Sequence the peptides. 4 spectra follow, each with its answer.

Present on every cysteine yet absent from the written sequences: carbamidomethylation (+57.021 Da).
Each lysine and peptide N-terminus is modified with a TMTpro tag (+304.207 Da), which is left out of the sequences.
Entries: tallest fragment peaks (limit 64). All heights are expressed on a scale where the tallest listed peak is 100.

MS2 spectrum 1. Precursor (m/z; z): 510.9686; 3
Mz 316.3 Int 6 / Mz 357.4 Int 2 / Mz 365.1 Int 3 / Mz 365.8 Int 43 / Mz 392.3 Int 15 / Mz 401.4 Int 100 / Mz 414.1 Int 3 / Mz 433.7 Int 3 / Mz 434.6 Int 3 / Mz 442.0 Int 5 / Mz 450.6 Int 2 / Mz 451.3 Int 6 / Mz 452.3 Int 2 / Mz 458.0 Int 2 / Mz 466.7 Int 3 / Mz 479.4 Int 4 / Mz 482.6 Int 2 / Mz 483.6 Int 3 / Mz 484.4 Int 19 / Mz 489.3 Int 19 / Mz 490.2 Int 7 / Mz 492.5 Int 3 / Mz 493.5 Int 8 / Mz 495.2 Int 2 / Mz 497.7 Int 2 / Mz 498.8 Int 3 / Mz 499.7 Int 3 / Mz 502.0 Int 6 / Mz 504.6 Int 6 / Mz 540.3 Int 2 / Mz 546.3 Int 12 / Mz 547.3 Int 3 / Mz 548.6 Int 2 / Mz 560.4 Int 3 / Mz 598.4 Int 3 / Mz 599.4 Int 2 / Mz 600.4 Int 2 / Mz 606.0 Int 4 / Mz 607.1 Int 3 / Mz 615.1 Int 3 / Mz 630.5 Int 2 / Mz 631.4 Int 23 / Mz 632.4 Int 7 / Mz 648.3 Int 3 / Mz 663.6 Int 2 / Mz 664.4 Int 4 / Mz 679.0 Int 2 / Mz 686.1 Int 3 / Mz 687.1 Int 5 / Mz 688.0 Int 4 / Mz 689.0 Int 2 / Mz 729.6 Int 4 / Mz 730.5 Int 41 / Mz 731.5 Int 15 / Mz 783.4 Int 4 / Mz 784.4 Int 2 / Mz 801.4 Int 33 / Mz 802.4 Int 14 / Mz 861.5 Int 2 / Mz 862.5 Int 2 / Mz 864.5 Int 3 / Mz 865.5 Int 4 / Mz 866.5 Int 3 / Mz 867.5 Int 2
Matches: {"ALAAVPSAGSVQR": "probable"}
Precursor error: -0.7 ppm
Assigned peaks:
Mz 316.3 Int 6 none / Mz 357.4 Int 2 none / Mz 365.1 Int 3 none / Mz 365.8 Int 43 b5(2+) / Mz 392.3 Int 15 y8-H2O(2+) / Mz 401.4 Int 100 y8(2+) / Mz 414.1 Int 3 none / Mz 433.7 Int 3 none / Mz 434.6 Int 3 none / Mz 442.0 Int 5 none / Mz 450.6 Int 2 none / Mz 451.3 Int 6 none / Mz 452.3 Int 2 none / Mz 458.0 Int 2 none / Mz 466.7 Int 3 none / Mz 479.4 Int 4 none / Mz 482.6 Int 2 none / Mz 483.6 Int 3 none / Mz 484.4 Int 19 b8-H2O(2+) / Mz 489.3 Int 19 y4 or b2 / Mz 490.2 Int 7 none / Mz 492.5 Int 3 none / Mz 493.5 Int 8 b8(2+) / Mz 495.2 Int 2 none / Mz 497.7 Int 2 none / Mz 498.8 Int 3 none / Mz 499.7 Int 3 none / Mz 502.0 Int 6 none / Mz 504.6 Int 6 none / Mz 540.3 Int 2 none / Mz 546.3 Int 12 y5 / Mz 547.3 Int 3 y5 M+1 / Mz 548.6 Int 2 none / Mz 560.4 Int 3 b3 / Mz 598.4 Int 3 none / Mz 599.4 Int 2 none / Mz 600.4 Int 2 none / Mz 606.0 Int 4 none / Mz 607.1 Int 3 none / Mz 615.1 Int 3 none / Mz 630.5 Int 2 none / Mz 631.4 Int 23 b4 / Mz 632.4 Int 7 b4 M+1 / Mz 648.3 Int 3 none / Mz 663.6 Int 2 none / Mz 664.4 Int 4 none / Mz 679.0 Int 2 none / Mz 686.1 Int 3 none / Mz 687.1 Int 5 none / Mz 688.0 Int 4 none / Mz 689.0 Int 2 none / Mz 729.6 Int 4 none / Mz 730.5 Int 41 b5 / Mz 731.5 Int 15 b5 M+1 / Mz 783.4 Int 4 none / Mz 784.4 Int 2 none / Mz 801.4 Int 33 y8 / Mz 802.4 Int 14 y8 M+1 / Mz 861.5 Int 2 none / Mz 862.5 Int 2 none / Mz 864.5 Int 3 none / Mz 865.5 Int 4 none / Mz 866.5 Int 3 none / Mz 867.5 Int 2 none

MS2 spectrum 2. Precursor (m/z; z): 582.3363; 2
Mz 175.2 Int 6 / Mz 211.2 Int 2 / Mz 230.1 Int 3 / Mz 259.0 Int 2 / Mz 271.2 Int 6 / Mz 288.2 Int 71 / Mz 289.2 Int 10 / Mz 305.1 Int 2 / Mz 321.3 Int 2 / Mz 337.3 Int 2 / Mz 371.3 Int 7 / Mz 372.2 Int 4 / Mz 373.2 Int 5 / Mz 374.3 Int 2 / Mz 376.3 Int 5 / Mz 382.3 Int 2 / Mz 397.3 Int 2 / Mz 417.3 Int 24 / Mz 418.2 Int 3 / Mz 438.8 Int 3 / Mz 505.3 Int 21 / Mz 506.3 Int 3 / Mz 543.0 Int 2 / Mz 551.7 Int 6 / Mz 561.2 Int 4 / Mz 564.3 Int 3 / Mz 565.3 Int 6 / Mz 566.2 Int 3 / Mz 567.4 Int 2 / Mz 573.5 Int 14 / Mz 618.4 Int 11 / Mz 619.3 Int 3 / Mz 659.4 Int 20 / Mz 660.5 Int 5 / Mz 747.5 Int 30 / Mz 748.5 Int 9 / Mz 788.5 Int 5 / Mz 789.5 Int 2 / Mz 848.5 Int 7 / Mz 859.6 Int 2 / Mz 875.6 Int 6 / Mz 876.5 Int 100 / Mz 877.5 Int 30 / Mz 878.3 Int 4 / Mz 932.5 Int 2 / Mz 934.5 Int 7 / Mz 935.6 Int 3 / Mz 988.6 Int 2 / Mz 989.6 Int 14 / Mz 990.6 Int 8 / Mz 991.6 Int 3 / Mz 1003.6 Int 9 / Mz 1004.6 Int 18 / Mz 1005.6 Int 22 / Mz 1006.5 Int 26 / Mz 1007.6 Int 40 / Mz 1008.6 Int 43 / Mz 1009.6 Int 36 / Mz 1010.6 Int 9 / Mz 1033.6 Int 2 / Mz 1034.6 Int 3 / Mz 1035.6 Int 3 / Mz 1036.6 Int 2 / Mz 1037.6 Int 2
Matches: {"AELEELR": "secure"}
Precursor error: +5.3 ppm
Assigned peaks:
Mz 175.2 Int 6 y1 / Mz 211.2 Int 2 none / Mz 230.1 Int 3 none / Mz 259.0 Int 2 none / Mz 271.2 Int 6 y2-NH3 / Mz 288.2 Int 71 y2 / Mz 289.2 Int 10 none / Mz 305.1 Int 2 none / Mz 321.3 Int 2 none / Mz 337.3 Int 2 none / Mz 371.3 Int 7 none / Mz 372.2 Int 4 none / Mz 373.2 Int 5 none / Mz 374.3 Int 2 none / Mz 376.3 Int 5 b1 / Mz 382.3 Int 2 none / Mz 397.3 Int 2 none / Mz 417.3 Int 24 y3 / Mz 418.2 Int 3 y3 M+1 / Mz 438.8 Int 3 none / Mz 505.3 Int 21 b2 / Mz 506.3 Int 3 b2 M+1 / Mz 543.0 Int 2 none / Mz 551.7 Int 6 none / Mz 561.2 Int 4 none / Mz 564.3 Int 3 none / Mz 565.3 Int 6 none / Mz 566.2 Int 3 none / Mz 567.4 Int 2 none / Mz 573.5 Int 14 precursor-H2O(2+) / Mz 618.4 Int 11 b3 / Mz 619.3 Int 3 b3 M+1 / Mz 659.4 Int 20 y5 / Mz 660.5 Int 5 y5 M+1 / Mz 747.5 Int 30 b4 / Mz 748.5 Int 9 b4 M+1 / Mz 788.5 Int 5 y6 / Mz 789.5 Int 2 y6 M+1 / Mz 848.5 Int 7 a5 / Mz 859.6 Int 2 none / Mz 875.6 Int 6 none / Mz 876.5 Int 100 b5 / Mz 877.5 Int 30 b5 M+1 / Mz 878.3 Int 4 none / Mz 932.5 Int 2 none / Mz 934.5 Int 7 none / Mz 935.6 Int 3 none / Mz 988.6 Int 2 none / Mz 989.6 Int 14 b6 / Mz 990.6 Int 8 b6 M+1 / Mz 991.6 Int 3 none / Mz 1003.6 Int 9 none / Mz 1004.6 Int 18 none / Mz 1005.6 Int 22 none / Mz 1006.5 Int 26 none / Mz 1007.6 Int 40 none / Mz 1008.6 Int 43 none / Mz 1009.6 Int 36 none / Mz 1010.6 Int 9 none / Mz 1033.6 Int 2 none / Mz 1034.6 Int 3 none / Mz 1035.6 Int 3 none / Mz 1036.6 Int 2 none / Mz 1037.6 Int 2 none

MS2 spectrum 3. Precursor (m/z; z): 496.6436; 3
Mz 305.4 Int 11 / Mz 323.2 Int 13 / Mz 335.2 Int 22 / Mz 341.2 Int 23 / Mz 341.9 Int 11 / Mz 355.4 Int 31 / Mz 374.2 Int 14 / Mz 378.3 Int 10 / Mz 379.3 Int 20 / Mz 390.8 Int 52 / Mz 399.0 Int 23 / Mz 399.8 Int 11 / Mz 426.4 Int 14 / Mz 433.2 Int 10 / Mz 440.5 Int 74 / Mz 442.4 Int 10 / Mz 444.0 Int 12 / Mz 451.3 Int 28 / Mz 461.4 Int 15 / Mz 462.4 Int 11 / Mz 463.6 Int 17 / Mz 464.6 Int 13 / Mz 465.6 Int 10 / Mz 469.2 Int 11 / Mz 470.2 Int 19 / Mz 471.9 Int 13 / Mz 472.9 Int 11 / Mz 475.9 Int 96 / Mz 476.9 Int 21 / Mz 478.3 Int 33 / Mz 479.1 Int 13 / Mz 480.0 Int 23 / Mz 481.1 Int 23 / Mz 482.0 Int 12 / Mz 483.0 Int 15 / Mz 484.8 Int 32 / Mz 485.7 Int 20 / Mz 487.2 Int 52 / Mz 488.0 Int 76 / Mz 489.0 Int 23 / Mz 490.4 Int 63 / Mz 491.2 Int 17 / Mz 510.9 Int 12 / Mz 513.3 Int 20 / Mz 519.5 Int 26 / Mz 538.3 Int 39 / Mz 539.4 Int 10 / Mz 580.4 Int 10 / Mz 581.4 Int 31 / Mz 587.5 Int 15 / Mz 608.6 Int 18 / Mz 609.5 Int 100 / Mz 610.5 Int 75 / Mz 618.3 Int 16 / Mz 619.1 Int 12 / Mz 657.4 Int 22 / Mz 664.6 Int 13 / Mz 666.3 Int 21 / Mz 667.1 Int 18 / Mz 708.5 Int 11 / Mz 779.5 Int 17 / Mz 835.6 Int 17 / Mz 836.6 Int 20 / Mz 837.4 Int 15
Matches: {"AHPVAVASK": "secure"}
Precursor error: -1.8 ppm
Assigned peaks:
Mz 305.4 Int 11 none / Mz 323.2 Int 13 none / Mz 335.2 Int 22 none / Mz 341.2 Int 23 none / Mz 341.9 Int 11 none / Mz 355.4 Int 31 b4(2+) / Mz 374.2 Int 14 none / Mz 378.3 Int 10 none / Mz 379.3 Int 20 none / Mz 390.8 Int 52 none / Mz 399.0 Int 23 none / Mz 399.8 Int 11 none / Mz 426.4 Int 14 none / Mz 433.2 Int 10 none / Mz 440.5 Int 74 b6(2+) / Mz 442.4 Int 10 none / Mz 444.0 Int 12 none / Mz 451.3 Int 28 y1 / Mz 461.4 Int 15 none / Mz 462.4 Int 11 none / Mz 463.6 Int 17 none / Mz 464.6 Int 13 none / Mz 465.6 Int 10 none / Mz 469.2 Int 11 none / Mz 470.2 Int 19 none / Mz 471.9 Int 13 none / Mz 472.9 Int 11 none / Mz 475.9 Int 96 b7(2+) / Mz 476.9 Int 21 none / Mz 478.3 Int 33 none / Mz 479.1 Int 13 none / Mz 480.0 Int 23 none / Mz 481.1 Int 23 none / Mz 482.0 Int 12 none / Mz 483.0 Int 15 none / Mz 484.8 Int 32 none / Mz 485.7 Int 20 none / Mz 487.2 Int 52 none / Mz 488.0 Int 76 none / Mz 489.0 Int 23 none / Mz 490.4 Int 63 none / Mz 491.2 Int 17 none / Mz 510.9 Int 12 none / Mz 513.3 Int 20 b2 / Mz 519.5 Int 26 b8(2+) / Mz 538.3 Int 39 y2 / Mz 539.4 Int 10 y2 M+1 / Mz 580.4 Int 10 none / Mz 581.4 Int 31 none / Mz 587.5 Int 15 none / Mz 608.6 Int 18 none / Mz 609.5 Int 100 y3 / Mz 610.5 Int 75 none / Mz 618.3 Int 16 none / Mz 619.1 Int 12 none / Mz 657.4 Int 22 none / Mz 664.6 Int 13 none / Mz 666.3 Int 21 none / Mz 667.1 Int 18 none / Mz 708.5 Int 11 y4 / Mz 779.5 Int 17 y5 / Mz 835.6 Int 17 none / Mz 836.6 Int 20 none / Mz 837.4 Int 15 none

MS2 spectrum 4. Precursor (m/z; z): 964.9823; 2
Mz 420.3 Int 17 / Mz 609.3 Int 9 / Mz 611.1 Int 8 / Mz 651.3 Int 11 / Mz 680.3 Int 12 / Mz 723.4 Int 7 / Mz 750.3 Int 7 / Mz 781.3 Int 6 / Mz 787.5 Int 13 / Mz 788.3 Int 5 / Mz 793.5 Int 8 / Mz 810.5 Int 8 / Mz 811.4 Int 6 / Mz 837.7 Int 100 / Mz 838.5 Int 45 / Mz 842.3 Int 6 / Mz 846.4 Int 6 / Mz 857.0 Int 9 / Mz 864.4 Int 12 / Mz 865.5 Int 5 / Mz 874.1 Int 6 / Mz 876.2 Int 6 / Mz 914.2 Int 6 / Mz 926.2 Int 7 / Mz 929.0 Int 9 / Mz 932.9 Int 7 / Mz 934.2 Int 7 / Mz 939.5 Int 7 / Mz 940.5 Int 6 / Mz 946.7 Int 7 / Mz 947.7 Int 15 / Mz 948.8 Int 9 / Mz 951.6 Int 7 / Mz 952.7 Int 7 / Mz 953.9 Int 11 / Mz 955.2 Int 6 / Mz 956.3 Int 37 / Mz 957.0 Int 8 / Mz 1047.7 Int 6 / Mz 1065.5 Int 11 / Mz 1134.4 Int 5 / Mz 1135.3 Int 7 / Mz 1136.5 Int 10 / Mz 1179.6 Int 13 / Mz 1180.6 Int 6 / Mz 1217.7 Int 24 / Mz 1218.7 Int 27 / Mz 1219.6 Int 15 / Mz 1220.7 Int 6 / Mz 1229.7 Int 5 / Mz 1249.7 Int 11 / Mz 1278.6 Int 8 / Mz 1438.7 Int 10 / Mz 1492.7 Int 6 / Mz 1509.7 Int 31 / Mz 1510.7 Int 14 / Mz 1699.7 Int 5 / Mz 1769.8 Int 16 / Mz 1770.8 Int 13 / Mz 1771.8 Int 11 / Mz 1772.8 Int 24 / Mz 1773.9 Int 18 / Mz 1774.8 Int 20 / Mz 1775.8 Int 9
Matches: {"DACVNNSALGGEVYR": "secure"}
Precursor error: +6.1 ppm
Assigned peaks:
Mz 420.3 Int 17 b1 / Mz 609.3 Int 9 none / Mz 611.1 Int 8 none / Mz 651.3 Int 11 b3 / Mz 680.3 Int 12 y6 / Mz 723.4 Int 7 none / Mz 750.3 Int 7 b4 / Mz 781.3 Int 6 none / Mz 787.5 Int 13 none / Mz 788.3 Int 5 none / Mz 793.5 Int 8 y7 / Mz 810.5 Int 8 none / Mz 811.4 Int 6 none / Mz 837.7 Int 100 none / Mz 838.5 Int 45 none / Mz 842.3 Int 6 none / Mz 846.4 Int 6 none / Mz 857.0 Int 9 none / Mz 864.4 Int 12 b5 or y8 / Mz 865.5 Int 5 none / Mz 874.1 Int 6 none / Mz 876.2 Int 6 none / Mz 914.2 Int 6 none / Mz 926.2 Int 7 none / Mz 929.0 Int 9 none / Mz 932.9 Int 7 none / Mz 934.2 Int 7 none / Mz 939.5 Int 7 none / Mz 940.5 Int 6 none / Mz 946.7 Int 7 none / Mz 947.7 Int 15 none / Mz 948.8 Int 9 none / Mz 951.6 Int 7 y9 / Mz 952.7 Int 7 none / Mz 953.9 Int 11 none / Mz 955.2 Int 6 none / Mz 956.3 Int 37 precursor-H2O(2+) / Mz 957.0 Int 8 none / Mz 1047.7 Int 6 none / Mz 1065.5 Int 11 y10 or b7 / Mz 1134.4 Int 5 none / Mz 1135.3 Int 7 none / Mz 1136.5 Int 10 b8 / Mz 1179.6 Int 13 y11 / Mz 1180.6 Int 6 y11 M+1 / Mz 1217.7 Int 24 none / Mz 1218.7 Int 27 none / Mz 1219.6 Int 15 none / Mz 1220.7 Int 6 none / Mz 1229.7 Int 5 none / Mz 1249.7 Int 11 b9 / Mz 1278.6 Int 8 none / Mz 1438.7 Int 10 y13 / Mz 1492.7 Int 6 none / Mz 1509.7 Int 31 y14 / Mz 1510.7 Int 14 y14 M+1 / Mz 1699.7 Int 5 none / Mz 1769.8 Int 16 none / Mz 1770.8 Int 13 none / Mz 1771.8 Int 11 none / Mz 1772.8 Int 24 none / Mz 1773.9 Int 18 none / Mz 1774.8 Int 20 none / Mz 1775.8 Int 9 none

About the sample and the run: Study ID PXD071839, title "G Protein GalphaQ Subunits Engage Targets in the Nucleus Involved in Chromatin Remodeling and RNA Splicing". The sample derives from Homo sapiens. Sample details: strain: HEK293A; material: cells; extract: streptavidin pulldown of biotinylated proteins; multiplexed conditions: Galphaq(Q209L)-TurboID, Galphaq(wild type)-TurboID, TurboID-CaaX control. Peptides were produced with trypsin as the protease. Spectra from Orbitrap Fusion, fragmentation method CID. MS2 resolution: low (0.5 m/z tolerance).